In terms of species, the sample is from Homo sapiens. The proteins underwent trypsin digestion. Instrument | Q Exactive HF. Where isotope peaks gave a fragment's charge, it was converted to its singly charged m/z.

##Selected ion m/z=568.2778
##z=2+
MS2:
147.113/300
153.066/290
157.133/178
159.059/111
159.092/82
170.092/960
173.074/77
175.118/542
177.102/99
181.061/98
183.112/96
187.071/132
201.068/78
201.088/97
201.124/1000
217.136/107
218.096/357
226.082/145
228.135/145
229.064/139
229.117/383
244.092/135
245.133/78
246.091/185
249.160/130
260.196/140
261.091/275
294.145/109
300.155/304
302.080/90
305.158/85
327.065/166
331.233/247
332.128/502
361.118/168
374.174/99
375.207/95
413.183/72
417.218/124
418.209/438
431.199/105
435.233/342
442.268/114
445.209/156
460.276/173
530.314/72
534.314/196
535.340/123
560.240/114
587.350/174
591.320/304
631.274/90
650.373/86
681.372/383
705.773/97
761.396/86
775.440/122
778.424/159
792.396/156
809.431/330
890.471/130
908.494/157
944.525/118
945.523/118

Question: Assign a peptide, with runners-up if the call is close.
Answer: {"NMDAIMEAIK": "99%"}

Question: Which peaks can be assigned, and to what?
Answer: [(218.096, "a2"), (591.320, "y5"), (147.113, "y1"), (331.233, "y3"), (246.091, "b2"), (460.276, "y4"), (361.118, "b3"), (260.196, "y2"), (229.064, "b2-NH3"), (890.471, "y8"), (775.440, "y7"), (442.268, "y4-H2O")]